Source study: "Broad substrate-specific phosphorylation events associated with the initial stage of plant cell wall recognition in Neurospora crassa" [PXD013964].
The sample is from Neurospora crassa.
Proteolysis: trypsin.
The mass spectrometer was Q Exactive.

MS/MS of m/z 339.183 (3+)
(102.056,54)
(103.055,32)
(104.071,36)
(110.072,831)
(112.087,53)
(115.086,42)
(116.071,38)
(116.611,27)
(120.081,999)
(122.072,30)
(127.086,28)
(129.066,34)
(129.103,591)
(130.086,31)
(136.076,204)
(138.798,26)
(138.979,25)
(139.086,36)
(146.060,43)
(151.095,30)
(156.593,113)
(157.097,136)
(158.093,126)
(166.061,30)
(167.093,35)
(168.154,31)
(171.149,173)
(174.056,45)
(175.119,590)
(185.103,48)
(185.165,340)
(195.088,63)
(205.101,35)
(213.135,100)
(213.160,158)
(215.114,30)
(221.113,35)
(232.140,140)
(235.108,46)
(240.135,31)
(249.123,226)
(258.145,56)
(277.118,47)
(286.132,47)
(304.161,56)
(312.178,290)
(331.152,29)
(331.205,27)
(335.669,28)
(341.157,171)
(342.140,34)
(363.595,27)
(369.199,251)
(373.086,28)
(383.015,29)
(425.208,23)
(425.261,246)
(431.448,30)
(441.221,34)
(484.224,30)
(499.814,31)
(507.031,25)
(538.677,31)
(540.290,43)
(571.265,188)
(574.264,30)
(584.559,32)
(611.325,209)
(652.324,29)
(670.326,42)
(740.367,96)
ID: KFEADLHR 0.99
Chemical formula: C45H70N14O13 | Bonds covered: 6 of 7 | Protein match: Calcofluor white hypersensitive protein (NCU04605, Q1K6B5) | Order not fixed by the main ion series: K1-F2
Ions assigned: imm(E) (102.056) | imm(H) (110.072) | imm(R-NH3) (112.087) | imm(F) (120.081) | y2++ (156.593) | y1-NH3 (158.093) | y1 (175.119) | y3++ (213.135) | internal-FE-CO (249.123) | internal-FE (277.118) | y2 (312.178) | y3 (425.261) | y4 (540.290) | y5 (611.325) | y6 (740.367)